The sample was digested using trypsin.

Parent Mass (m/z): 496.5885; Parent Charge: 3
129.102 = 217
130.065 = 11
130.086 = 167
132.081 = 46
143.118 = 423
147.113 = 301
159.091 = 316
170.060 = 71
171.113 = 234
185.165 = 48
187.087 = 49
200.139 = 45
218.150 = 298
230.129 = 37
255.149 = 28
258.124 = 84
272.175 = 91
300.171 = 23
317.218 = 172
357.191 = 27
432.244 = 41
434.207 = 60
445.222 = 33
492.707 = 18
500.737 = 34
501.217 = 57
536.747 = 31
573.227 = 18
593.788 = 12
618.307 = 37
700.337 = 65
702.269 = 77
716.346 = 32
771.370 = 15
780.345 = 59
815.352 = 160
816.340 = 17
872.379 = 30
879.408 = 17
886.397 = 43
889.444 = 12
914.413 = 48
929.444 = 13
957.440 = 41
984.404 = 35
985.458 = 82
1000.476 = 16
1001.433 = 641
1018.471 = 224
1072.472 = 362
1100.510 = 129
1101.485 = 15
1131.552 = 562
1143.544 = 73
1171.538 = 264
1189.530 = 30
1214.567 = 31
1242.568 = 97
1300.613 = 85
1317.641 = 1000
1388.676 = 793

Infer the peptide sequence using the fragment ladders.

A neutral mass of 1486.744 Da follows from the precursor at m/z 496.5885 with charge 3+.

The y-ion series, read from the C-terminus, with a start of 19.018 (water plus a proton):
y1 147.113: +128.095 = K
y2 218.150: +71.037 = A
y3 317.218: +99.068 = V
y4 432.244: +115.026 = D
y? 618.307: +186.063 = tentatively W, or A + D, or E + G, order unknown
y? 889.444: +271.137 = tentatively D + R, order unknown
y? 1018.471: +129.027 = E
y? 1131.552: +113.081 = L/I
y? 1317.641: +186.089 = W
y? 1388.676: +71.035 = A
Final y -> MH+: 99.07 = V

In the b series, reading runs from the N-terminus and begins at a proton (1.007):
b2 171.113: +170.106 = tentatively A + V, or G + L/I, order unknown
b3 357.191: +186.078 = W
b? 1171.538: +814.347 = a gap of unknown composition
Last b ion to whole peptide (MH+, less water): 298.20 = a gap of unknown composition

Sequence with mass gaps: VAWLE{271.137}{186.063}DVAK. L stands for leucine or isoleucine, which have the same mass.

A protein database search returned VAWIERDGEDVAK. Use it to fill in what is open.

RD weighs 271.128, for the gap of 271.137.
GE weighs 186.064, for the gap of 186.063.
Whole peptide: calculated 1486.742 Da, measured 1486.744.

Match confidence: 99%
Fragment assignments:
129.102 → y1-H2O
130.086 → y1-NH3
143.118 → a2
147.113 → y1
159.091 → Imm-W
171.113 → b2
200.139 → y2-H2O
218.150 → y2
230.129 → int AW-CO
258.124 → int AW
272.175 → int WI-CO
300.171 → int WI
317.218 → y3
357.191 → b3
432.244 → y4
445.222 → y8++
500.737 → y9-H2O++
618.307 → y6
889.444 → y8
1000.476 → y9-H2O
1018.471 → y9
1131.552 → y10
1143.544 → a10
1171.538 → b10
1300.613 → y11-NH3
1317.641 → y11
1388.676 → y12